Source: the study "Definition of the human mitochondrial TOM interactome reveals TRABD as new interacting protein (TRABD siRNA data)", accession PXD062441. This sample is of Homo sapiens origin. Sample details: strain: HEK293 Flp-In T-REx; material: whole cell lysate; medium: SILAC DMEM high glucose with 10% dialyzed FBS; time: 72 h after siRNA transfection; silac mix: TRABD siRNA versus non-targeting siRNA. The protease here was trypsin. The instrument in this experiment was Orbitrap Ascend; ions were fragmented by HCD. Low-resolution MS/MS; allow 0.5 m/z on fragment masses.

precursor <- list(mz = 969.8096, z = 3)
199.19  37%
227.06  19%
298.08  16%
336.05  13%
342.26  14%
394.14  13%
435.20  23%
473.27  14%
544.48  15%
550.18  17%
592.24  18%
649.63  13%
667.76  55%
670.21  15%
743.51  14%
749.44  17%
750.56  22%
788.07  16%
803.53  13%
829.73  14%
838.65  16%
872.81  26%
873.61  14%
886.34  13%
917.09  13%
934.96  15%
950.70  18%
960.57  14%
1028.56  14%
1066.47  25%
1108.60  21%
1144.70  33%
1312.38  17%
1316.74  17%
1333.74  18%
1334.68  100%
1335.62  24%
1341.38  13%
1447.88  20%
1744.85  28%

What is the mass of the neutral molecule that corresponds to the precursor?
Neutral mass = 3 × (m/z − 1.00728) = 2906.407 Da.

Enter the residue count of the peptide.
Peptide length = 26 residues.

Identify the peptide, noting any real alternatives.
LIDDYGVEEEPAELPEGTSLTVDNK(+8.01)R(+10.01) - 0.99

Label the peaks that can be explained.
y12	1334.68
y12++	667.76
a2	199.19
y21++	1144.70
y16	1744.85
y16++	872.81
y19++	1066.47
y12 iso1	1335.62
y3	435.20
y6	750.56
y10	1108.60
y13	1447.88
b2	227.06
a5	592.24
y8	950.70
y12-H2O	1316.74
y4 or y15+++	550.18
b3	342.26
y24++	1341.38

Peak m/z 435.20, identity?
Identity of m/z 435.20: y3 - the last 3 residues (NKR), charge 1+.

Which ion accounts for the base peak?
At m/z 1334.68: y12, corresponding to the last 12 residues (PEGTSLTVDNKR), charge 1+.

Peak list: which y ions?
y3, y6, y8, y10, y12, y13, y16, y19, y21 and y24.